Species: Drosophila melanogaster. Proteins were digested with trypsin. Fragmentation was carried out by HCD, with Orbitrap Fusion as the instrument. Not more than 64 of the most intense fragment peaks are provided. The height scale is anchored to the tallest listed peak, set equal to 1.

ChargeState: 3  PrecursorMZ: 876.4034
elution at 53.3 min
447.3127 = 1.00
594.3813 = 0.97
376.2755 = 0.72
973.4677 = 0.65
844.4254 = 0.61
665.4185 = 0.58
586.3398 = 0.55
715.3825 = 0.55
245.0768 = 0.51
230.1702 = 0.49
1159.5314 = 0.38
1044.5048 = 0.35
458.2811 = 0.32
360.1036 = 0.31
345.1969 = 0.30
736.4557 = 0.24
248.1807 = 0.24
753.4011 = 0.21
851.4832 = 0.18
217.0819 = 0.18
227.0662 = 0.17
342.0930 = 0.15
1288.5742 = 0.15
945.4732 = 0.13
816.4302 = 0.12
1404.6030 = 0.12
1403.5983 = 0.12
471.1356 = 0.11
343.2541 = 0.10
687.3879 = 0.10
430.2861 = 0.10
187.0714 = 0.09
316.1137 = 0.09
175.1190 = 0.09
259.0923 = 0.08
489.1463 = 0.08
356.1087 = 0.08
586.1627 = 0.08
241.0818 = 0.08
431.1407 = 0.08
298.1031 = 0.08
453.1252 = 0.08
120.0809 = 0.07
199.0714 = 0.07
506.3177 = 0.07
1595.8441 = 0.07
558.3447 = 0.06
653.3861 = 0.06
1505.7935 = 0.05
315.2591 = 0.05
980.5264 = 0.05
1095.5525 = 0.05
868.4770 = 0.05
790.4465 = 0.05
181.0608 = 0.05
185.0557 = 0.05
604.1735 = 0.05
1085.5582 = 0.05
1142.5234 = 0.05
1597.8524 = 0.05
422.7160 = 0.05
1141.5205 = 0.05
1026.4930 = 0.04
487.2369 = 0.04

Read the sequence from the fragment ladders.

The precursor has m/z 876.4034 and charge 3+, which gives a neutral mass of 2626.188 Da.

Stepping through the y ions from the C-terminus, beginning from water plus a proton (19.018):
y1 376.2755: +357.2577 = K(+229.16)
y2 447.3127: +71.0372 = A
y3 594.3813: +147.0686 = F
y4 665.4185: +71.0372 = A
y5 736.4557: +71.0372 = A
y6 851.4832: +115.0275 = D
y7 980.5264: +129.0432 = E
y8 1095.5525: +115.0261 = D
Final y -> MH+: 1531.64 = an unresolved gap

Take a proton (1.007) as the start and read the b series from the N-terminus:
b1 345.1969: +344.1896 = D with the terminal +229.16
b2 458.2811: +113.0842 = L/I
b3 586.3398: +128.0587 = Q
b4 715.3825: +129.0427 = E
b5 844.4254: +129.0429 = E
b6 973.4677: +129.0423 = E
b7 1044.5048: +71.0371 = A
b8 1159.5314: +115.0266 = D
b9 1288.5742: +129.0428 = E
b10 1403.5983: +115.0241 = D

Across the two ladders, b 1403.5983 to the complement of y 1095.5525: 129.05 = E

The matching sequence is (+229.16)-DIQEEEADEDEDEDAAFAK(+229.16), which has a calculated mass of 2626.181 Da. The mass differences alone cannot distinguish L from I.

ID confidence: firm, 99%
Explained peaks: 120.0809 Imm-F; 187.0714 int(AD); 217.0819 int(DE-CO); 227.0662 int(DE-H2O); 230.1702 cleaved tag; 241.0818 int(EE-H2O); 245.0768 int(DE); 259.0923 int(EE); 298.1031 int(EAD-H2O); 316.1137 int(EAD); 342.0930 int(DED-H2O); 345.1969 b1; 360.1036 int(DED); 376.2755 y1; 430.2861 a2; 431.1407 int(ADED); 447.3127 y2; 458.2811 b2; 489.1463 int(DEDE); 558.3447 a3; 586.3398 b3; 594.3813 y3; 665.4185 y4; 687.3879 a4; 715.3825 b4; 736.4557 y5; 816.4302 a5; 844.4254 b5; 851.4832 y6; 945.4732 a6; 973.4677 b6; 980.5264 y7; 1026.4930 b7-H2O; 1044.5048 b7; 1095.5525 y8; 1141.5205 b8-H2O; 1142.5234 b8-H2O 13C; 1159.5314 b8; 1288.5742 b9; 1403.5983 b10; 1404.6030 b10 13C